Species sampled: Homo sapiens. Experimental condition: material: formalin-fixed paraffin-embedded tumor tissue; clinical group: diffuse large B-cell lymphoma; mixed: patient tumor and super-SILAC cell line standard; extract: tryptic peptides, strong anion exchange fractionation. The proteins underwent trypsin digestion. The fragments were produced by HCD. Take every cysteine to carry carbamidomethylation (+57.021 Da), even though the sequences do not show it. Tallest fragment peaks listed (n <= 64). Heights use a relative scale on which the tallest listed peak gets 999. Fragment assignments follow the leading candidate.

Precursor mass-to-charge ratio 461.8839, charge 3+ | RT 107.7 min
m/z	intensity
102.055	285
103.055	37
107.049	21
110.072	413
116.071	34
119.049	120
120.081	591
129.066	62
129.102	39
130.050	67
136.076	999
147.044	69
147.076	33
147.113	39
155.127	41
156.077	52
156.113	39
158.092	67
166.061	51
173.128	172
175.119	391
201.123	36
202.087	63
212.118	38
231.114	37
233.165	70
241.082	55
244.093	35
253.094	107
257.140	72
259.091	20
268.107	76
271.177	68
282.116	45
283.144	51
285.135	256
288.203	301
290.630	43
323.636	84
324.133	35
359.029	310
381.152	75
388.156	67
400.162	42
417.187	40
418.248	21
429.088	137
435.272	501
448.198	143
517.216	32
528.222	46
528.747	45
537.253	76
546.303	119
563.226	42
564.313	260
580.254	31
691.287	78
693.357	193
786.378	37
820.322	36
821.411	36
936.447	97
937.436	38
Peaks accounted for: 102.055 = Imm-E | 110.072 = Imm-H | 120.081 = Imm-F | 136.076 = Imm-Y | 158.092 = y1-17 | 175.119 = y1 | 241.082 = int(EE-18) | 244.093 = int(N(+0.98)Q) | 253.094 = int(HN(+0.98)) | 257.140 = int(FH-28) | 259.091 = int(EE) | 271.177 = y2-17 | 282.116 = b4^2 | 283.144 = a2 | 285.135 = int(FH) | 288.203 = y2 | 381.152 = int(HN(+0.98)Q) | 400.162 = int(FHN(+0.98)) | 418.248 = y3-17 | 435.272 = y3 | 448.198 = b3 | 528.222 = int(FHN(+0.98)Q) | 528.747 = y8-17^2 | 537.253 = y8^2 | 546.303 = y4-18 | 563.226 = b4 | 564.313 = y4 | 691.287 = b5 | 693.357 = y5 | 820.322 = b6 | 821.411 = y6 | 936.447 = y7
Candidate peptides:
* YFHN(+0.98)QEEFLR [99%]
Mods: deamidation on N4
Elemental formula: C64H86N16O19
Explained intensity: 73%
Backbone bonds with an ion: 8 of 9
Protein match: HLA class II histocompatibility antigen, DR beta 3 chain (HLA-DRB3, P79483)
Location: 59-68
Species: Homo sapiens
Order not fixed by the main ion series: Y1-F2